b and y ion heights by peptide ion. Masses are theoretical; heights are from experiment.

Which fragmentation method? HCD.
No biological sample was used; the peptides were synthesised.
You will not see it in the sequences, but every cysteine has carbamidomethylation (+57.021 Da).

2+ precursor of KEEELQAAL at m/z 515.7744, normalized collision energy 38
132.102   999 = y(1), 203.139   519 = y(2), 258.145   110 = b(2), 258.619   20 = b(4)^2+, 274.176   30 = y(3)
315.161   70 = b(5)^2+, 379.190   70 = b(6)^2+, 387.187   120 = b(3), 414.709   40 = b(7)^2+, 516.230   619 = b(4)
629.314   889 = b(5), 757.373   569 = b(6), 828.410   400 = b(7), 899.447   110 = b(8)

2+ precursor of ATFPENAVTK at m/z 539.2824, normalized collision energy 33
147.113   90 = y(1), 173.092   140 = b(2), 248.160   100 = y(2), 347.229   40 = y(3), 379.706   709 = y(7)^2+
418.266   40 = y(4), 453.240   130 = y(8)^2+, 532.309   130 = y(5), 661.352   200 = y(6), 758.404   999 = y(7)
905.473   190 = y(8)

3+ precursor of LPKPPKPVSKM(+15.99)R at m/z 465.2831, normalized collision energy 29
175.119   40 = y(1), 211.144   50 = b(2), 331.223   10 = b(6)^2+, 339.239   40 = b(3), 367.205   160 = y(6)^2+
429.284   10 = b(8)^2+, 431.252   20 = y(7)^2+, 450.249   10 = y(3), 479.779   50 = y(8)^2+, 528.305   999 = y(9)^2+
537.281   70 = y(4), 592.353   170 = y(10)^2+, 636.350   30 = y(5), 640.879   160 = y(11)^2+, 661.440   30 = b(6)
733.403   70 = y(6)

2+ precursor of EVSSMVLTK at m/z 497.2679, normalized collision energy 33
147.113   370 = y(1), 229.118   148 = b(2), 248.160   530 = y(2), 361.245   530 = y(3), 460.313   395 = y(4)
591.353   444 = y(5), 678.385   456 = y(6), 765.417   999 = y(7), 847.423   62 = b(8), 864.486   37 = y(8)

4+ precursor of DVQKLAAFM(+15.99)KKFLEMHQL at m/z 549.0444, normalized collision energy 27
132.102   749 = y(1), 215.103   500 = b(2), 513.600   250 = y(12)^3+, 617.672   749 = y(15)^3+, 645.339   999 = b(16)^3+
660.358   999 = y(16)^3+, 660.844   500 = y(10)^2+, 688.025   500 = b(17)^3+, 734.378   500 = y(11)^2+, 769.897   250 = y(12)^2+
770.387   250 = y(6)

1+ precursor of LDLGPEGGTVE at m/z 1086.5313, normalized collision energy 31
229.118   70 = b(2), 247.129   120 = y(2), 399.224   150 = b(4), 462.219   80 = y(5), 625.319   270 = b(6)
682.341   140 = b(7), 688.315   999 = y(7), 739.362   130 = b(8), 745.336   490 = y(8), 840.410   240 = b(9)
858.420   260 = y(9), 939.478   110 = b(10)

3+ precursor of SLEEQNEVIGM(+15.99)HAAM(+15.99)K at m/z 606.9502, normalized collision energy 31
147.113   149 = y(1), 201.123   999 = b(2), 294.148   85 = y(2), 330.166   223 = b(3), 365.185   128 = y(3)
389.173   170 = y(7)^2+, 436.222   128 = y(4), 445.715   266 = y(8)^2+, 459.209   53 = b(4), 495.249   181 = y(9)^2+
559.770   149 = y(10)^2+, 573.281   181 = y(5), 587.267   32 = b(5), 616.792   276 = y(11)^2+, 680.821   181 = y(12)^2+
701.310   32 = b(6), 720.317   42 = y(6), 727.833   106 = b(13)^2+, 745.342   340 = y(13)^2+, 777.338   627 = y(7)
809.864   712 = y(14)^2+, 830.353   42 = b(7), 890.422   542 = y(8), 989.491   223 = y(9), 1118.533   96 = y(10)
1232.576   117 = y(11)

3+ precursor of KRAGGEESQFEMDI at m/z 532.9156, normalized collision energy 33
132.102   999 = y(1), 247.129   889 = y(2), 285.203   60 = b(2), 300.167   20 = b(6)^2+, 364.688   70 = b(7)^2+
378.169   50 = y(3), 408.204   80 = b(8)^2+, 413.262   20 = b(4), 470.283   30 = b(5), 472.233   609 = b(9)^2+
545.767   569 = b(10)^2+, 599.326   140 = b(6), 610.289   809 = b(11)^2+, 675.809   140 = b(12)^2+, 728.369   250 = b(7)
733.322   360 = b(13)^2+, 815.401   130 = b(8), 943.459   380 = b(9), 1090.528   90 = b(10), 1219.570   70 = b(11)

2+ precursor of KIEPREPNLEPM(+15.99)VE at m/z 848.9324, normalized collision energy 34
148.060   70 = y(1), 242.186   40 = b(2), 247.129   110 = y(2), 371.229   100 = b(3), 394.164   110 = y(3)
482.764   30 = b(8)^2+, 491.217   799 = y(4), 539.306   50 = b(9)^2+, 603.828   190 = b(10)^2+, 624.383   50 = b(5)
652.354   170 = b(11)^2+, 725.872   190 = b(12)^2+, 753.425   90 = b(6), 775.406   50 = b(13)^2+, 964.521   80 = b(8)
1077.605   110 = b(9), 1206.648   999 = b(10), 1326.636   60 = y(11), 1455.678   20 = y(12)

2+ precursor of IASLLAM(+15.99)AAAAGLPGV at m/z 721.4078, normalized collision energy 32
175.108   20 = y(2), 272.160   999 = y(3), 385.245   30 = y(4), 716.401   10 = b(7), 787.438   30 = b(8)
858.475   30 = b(9), 929.512   40 = b(10), 944.487   20 = y(11), 1000.550   20 = b(11), 1057.571   40 = y(12)